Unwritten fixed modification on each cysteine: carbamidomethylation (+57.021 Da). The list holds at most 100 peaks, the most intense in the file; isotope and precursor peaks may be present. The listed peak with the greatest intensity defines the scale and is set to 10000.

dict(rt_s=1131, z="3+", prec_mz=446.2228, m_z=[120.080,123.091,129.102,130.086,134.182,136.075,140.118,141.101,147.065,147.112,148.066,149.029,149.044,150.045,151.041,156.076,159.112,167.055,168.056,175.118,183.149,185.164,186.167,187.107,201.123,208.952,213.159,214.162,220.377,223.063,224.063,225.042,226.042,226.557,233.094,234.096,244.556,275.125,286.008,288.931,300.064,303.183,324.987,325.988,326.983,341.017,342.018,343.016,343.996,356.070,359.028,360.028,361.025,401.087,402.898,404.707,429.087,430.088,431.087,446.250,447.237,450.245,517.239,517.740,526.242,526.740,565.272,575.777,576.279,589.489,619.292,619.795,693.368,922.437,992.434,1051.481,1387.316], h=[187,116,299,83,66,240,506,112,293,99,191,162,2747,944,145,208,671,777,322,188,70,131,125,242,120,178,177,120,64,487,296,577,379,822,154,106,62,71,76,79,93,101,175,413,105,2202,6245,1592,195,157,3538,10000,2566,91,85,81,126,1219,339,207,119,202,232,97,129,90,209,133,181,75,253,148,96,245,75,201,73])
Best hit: VSVENDKDFQR (good, 90%)
Mods: none
Elemental formula: C56H89N17O21
Calculated mass: 1335.6419 Da
Precursor mass error: +3.5 ppm
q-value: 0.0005
Measured neutral mass: 1335.647 Da
Stretches of unproven order: N5-D6, F9-Q10
Peak annotations: 120.080 is F immonium, 159.112 is a2, 175.118 is y1, 187.107 is b2, 450.245 is y3, 517.239 is y8-H2O(2+), 517.740 is y8-H2O(2+) iso1, 526.242 is y8(2+), 526.740 is y8(2+) iso1, 565.272 is y4, 575.777 is y9(2+), 576.279 is y9(2+) iso1, 619.292 is y10(2+), 619.795 is y10(2+) iso1, 693.368 is y5, 922.437 is y7, 1051.481 is y8

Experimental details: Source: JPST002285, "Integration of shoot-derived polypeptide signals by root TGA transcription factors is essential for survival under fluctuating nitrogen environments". Taxon: Arabidopsis thaliana. The sample was digested using trypsin. Fragmentation was carried out by HCD, with Orbitrap Exploris 480 as the instrument.